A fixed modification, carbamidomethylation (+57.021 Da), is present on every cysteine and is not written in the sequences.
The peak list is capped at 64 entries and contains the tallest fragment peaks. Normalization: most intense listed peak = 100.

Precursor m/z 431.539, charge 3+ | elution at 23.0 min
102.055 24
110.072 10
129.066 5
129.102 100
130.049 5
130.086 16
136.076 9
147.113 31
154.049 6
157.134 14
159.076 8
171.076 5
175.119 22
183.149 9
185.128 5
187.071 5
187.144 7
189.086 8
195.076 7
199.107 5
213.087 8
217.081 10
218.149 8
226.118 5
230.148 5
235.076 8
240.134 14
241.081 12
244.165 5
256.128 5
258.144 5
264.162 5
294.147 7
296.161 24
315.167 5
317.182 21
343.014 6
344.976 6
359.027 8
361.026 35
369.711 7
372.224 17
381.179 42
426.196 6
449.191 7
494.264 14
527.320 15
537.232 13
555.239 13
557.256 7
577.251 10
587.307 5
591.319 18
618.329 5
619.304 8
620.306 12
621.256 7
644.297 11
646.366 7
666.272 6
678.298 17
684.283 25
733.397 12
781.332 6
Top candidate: EEEKGEPISM[Oxidation]K
Reliability: 99%
Next best: none in contention
Mods: oxidation on M10
Elemental formula: C53H89N13O22S
Theoretical neutral mass: 1291.5966 Da
Cleavages seen: 5 of 10
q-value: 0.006
Source protein: Cytochrome P450 3A25 (Cyp3a25, O09158)
Organism: Mus musculus
Observed mass: 1291.595 Da
Interpreted peaks:
a(1) 102.055
y(1)-H2O 129.102
y(1)-NH3 130.086
y(1) 147.113
y(2)-CH4SO 230.148
b(2)-H2O 241.081
y(5)-CH4SO^2 264.162
y(2) 294.147
y(5)^2 296.161
int. EKG 315.167
y(3)-CH4SO 317.182
y(3) 381.179
y(4) 494.264
y(5)-CH4SO 527.320
b(5)-H2O 555.239
y(5) 591.319
b(6)-H2O 684.283
b(7)-H2O 781.332

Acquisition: Organism: Mus musculus. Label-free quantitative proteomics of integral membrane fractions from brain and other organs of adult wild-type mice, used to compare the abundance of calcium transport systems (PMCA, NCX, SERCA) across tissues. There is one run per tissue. Membrane preparations extracted with 100 mM Na2CO3 pH 11, pellets solubilized in ComplexioLyte91, short SDS-PAGE, in-gel tryptic digestion; nanoLC C18 reversed-phase, LTQ Orbitrap XL (also Q Exactive HF-X), label-free quantification. Sample conditions: genotype: wild type; material: intestine; extract: integral membrane fraction (carbonate-extracted); time: adult. Protease: trypsin.